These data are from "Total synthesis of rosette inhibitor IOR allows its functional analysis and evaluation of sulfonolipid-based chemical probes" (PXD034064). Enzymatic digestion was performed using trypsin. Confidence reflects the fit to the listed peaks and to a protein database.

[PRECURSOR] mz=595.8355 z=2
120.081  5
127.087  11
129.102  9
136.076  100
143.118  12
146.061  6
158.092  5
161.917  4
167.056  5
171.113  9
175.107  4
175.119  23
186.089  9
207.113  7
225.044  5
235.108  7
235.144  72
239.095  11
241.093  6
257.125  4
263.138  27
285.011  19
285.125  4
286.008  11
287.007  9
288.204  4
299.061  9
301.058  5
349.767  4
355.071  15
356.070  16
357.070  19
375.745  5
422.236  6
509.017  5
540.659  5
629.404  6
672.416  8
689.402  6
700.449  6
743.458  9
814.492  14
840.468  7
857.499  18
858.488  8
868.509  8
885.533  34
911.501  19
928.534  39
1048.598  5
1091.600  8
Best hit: VYANANK[Carbamyl]VLR (high)
Modified residues: carbamylation on K7
Chemical formula: C52H87N17O15
Monoisotopic mass: 1189.6568 Da
Precursor error: -0.3 ppm
Share of listed intensity explained: 55%
Order not shown by the fragments: N6-V8
Assigned peaks: y1 +R = 175.119 | y2 +L = 288.204 | y5 +NK[Carbamyl]V = 672.416 | y6 +A = 743.458 | y7 +N = 857.499 | y8 +A = 928.534 | y9 +Y = 1091.600 | b2 +VY = 263.138 | y1-NH3 = 158.092 | y7-NH3 = 840.468 | y8-NH3 = 911.501 | a2 = 235.144 | internal-AN = 186.089 | internal-YA-CO = 207.113 | internal-YA = 235.108 | internal-ANA = 257.125 | imm Y = 136.076